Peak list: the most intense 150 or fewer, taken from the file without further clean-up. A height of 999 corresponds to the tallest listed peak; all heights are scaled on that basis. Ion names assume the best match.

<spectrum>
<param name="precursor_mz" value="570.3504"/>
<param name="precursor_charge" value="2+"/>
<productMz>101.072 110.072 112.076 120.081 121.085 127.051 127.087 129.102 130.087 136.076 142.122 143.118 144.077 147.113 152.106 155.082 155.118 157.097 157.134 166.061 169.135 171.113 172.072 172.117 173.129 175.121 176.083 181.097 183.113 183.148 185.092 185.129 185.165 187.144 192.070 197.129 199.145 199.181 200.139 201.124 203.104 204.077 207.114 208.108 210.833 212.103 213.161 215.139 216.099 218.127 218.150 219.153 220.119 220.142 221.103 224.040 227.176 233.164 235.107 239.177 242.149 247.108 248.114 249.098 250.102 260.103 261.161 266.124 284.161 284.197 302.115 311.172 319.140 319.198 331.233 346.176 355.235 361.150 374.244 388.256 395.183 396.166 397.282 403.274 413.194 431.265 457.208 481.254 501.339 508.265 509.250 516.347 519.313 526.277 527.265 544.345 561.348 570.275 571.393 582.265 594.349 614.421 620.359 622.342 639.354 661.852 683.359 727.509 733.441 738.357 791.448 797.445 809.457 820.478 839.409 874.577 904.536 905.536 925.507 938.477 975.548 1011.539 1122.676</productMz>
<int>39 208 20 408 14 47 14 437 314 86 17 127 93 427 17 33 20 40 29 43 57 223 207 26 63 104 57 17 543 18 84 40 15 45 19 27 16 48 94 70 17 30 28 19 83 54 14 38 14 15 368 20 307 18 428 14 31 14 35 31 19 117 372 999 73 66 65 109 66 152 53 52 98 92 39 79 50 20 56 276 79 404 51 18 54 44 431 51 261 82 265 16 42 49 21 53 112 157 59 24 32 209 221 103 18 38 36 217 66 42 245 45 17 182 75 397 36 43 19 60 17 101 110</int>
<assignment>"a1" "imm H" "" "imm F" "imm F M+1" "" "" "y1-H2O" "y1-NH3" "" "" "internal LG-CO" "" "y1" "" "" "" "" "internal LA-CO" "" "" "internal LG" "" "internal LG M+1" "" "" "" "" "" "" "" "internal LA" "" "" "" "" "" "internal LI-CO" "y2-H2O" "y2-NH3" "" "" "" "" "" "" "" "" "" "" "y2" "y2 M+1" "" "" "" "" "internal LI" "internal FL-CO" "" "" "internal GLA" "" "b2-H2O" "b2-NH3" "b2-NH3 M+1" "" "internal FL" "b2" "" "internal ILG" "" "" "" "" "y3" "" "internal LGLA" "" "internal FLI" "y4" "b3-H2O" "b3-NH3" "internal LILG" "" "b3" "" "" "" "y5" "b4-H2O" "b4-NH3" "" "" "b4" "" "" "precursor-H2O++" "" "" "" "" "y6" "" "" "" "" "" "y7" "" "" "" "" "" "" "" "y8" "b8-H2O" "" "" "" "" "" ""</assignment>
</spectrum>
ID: QHFLILGLAK
ID confidence: 99%
Alternative assignments: none
Modified residues: none
Matched intensity: 56%
Bond coverage: 8 of 9
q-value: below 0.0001
From protein: UDP-N-acetylmuramoylalanine--D-glutamate ligase (murD, Q03522)
Position in protein: 10-19
Organism: Bacillus subtilis
Order not fixed by the main ion series: Q1-H2

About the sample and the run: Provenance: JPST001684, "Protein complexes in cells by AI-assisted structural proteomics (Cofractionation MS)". Organism of origin: Bacillus subtilis subsp. subtilis str. 168. The study maps protein–protein interactions in Bacillus subtilis by combining in-cell crosslinking MS, co-fractionation MS and AlphaFold-Multimer structure prediction. In this co-fractionation dataset, lysates of cells crosslinked in vivo with DSSO and of untreated cells (three replicates each) were separated by size exclusion chromatography and fractions analysed by label-free LC-MS/MS to compare co-elution profiles. Conditions of this sample: strain: 168. The digestion used trypsin. The experiment used Q Exactive as its mass spectrometer.